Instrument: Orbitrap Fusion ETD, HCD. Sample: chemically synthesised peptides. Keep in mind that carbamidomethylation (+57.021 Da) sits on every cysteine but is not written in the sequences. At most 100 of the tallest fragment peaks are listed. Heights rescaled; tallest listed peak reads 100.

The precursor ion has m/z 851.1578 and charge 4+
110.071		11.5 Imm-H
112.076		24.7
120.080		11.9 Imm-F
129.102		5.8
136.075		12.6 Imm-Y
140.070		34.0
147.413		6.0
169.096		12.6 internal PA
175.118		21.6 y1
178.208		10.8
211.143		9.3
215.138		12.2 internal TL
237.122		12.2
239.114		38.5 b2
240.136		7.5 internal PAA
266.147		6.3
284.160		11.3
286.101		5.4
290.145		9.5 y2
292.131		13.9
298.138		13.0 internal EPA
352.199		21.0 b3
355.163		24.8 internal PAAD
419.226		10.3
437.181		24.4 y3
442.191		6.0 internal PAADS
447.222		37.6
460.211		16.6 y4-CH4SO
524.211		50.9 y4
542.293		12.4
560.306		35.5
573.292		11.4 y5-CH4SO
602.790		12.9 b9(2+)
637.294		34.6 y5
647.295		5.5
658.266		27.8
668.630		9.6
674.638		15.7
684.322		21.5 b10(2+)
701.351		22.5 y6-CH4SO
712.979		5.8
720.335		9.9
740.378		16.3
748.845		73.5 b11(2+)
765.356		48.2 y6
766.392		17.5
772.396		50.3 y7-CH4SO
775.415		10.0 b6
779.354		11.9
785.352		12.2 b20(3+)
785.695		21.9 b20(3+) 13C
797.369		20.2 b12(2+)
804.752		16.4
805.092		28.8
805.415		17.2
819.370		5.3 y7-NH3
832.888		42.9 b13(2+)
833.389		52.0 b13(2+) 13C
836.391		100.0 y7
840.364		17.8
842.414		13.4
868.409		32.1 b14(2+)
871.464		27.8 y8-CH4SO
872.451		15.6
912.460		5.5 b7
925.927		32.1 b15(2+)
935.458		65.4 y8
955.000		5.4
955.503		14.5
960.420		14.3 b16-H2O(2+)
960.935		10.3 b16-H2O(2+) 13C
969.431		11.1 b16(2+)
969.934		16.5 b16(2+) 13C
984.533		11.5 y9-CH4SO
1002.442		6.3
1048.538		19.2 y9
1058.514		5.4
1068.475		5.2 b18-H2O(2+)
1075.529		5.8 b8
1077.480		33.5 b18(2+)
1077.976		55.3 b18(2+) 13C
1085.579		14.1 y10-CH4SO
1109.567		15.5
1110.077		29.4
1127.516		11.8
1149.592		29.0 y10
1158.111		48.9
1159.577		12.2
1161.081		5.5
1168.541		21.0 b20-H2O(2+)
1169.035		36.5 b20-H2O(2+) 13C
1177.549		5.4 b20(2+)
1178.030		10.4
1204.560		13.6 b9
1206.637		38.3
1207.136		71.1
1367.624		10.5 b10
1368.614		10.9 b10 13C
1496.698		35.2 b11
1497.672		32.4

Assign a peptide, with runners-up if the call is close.
THLYFLHYEYEPAADSTDVTLVAQLSM[+15.9949]DR (confidence 99%)

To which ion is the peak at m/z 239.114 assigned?
The peak at m/z 239.114 comes from b2, that is, the first 2 residues (TH), charge 1+.

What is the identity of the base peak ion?
That's y7 at m/z 836.391, in other words the last 7 residues (AQLSMDR), charge 1+.